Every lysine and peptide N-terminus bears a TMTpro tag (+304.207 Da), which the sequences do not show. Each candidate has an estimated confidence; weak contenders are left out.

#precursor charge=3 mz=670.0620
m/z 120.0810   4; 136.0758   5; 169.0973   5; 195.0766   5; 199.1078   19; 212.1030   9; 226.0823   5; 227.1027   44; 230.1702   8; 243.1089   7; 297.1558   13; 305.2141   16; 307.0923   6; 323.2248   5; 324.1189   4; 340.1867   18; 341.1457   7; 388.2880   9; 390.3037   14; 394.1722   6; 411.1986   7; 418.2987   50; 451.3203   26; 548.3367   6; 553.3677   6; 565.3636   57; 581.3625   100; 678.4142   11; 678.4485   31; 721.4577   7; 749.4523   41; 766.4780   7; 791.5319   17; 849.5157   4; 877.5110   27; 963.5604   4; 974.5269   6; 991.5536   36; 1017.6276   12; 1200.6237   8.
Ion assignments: {"451.32": "y1", "565.36": "y2", "678.45": "y3", "791.53": "y4", "1017.63": "y6", "418.30": "b1", "581.36": "b2", "678.41": "b3", "749.45": "b4", "877.51": "b5", "991.55": "b6", "548.34": "y2-17", "974.53": "b6-17", "1200.62": "b8-17", "390.30": "a1", "553.37": "a2", "721.46": "a4", "849.52": "a5", "963.56": "a6", "169.10": "int(PA)", "199.11": "int(PE-28)", "212.10": "int(NP)", "227.10": "int(PE)", "243.11": "int(QN)", "297.16": "int(PAQ)", "340.19": "int(PEL)", "341.15": "int(NPE)", "411.20": "int(PAQN)", "136.08": "imm(Y)", "305.21": "tag ion"}
Potential peptides:
1) IYPAQNPELLNK 0.99
PTMs: only the fixed ones | Chemical formula: C80[13C]14H152N18[15N]4O25 | Mass error: -0.4 ppm | Protein match: NAD(P) transhydrogenase, mitochondrial (NNT, Q13423) | Organism: Homo sapiens

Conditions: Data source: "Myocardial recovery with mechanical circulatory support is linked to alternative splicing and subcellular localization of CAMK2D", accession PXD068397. Biological source: Homo sapiens. Cleavage enzyme: trypsin. Acquisition instrument: Q Exactive HF-X. The peak lists were processed by MaxQuant, which moves fragments of known charge to their 1+ m/z.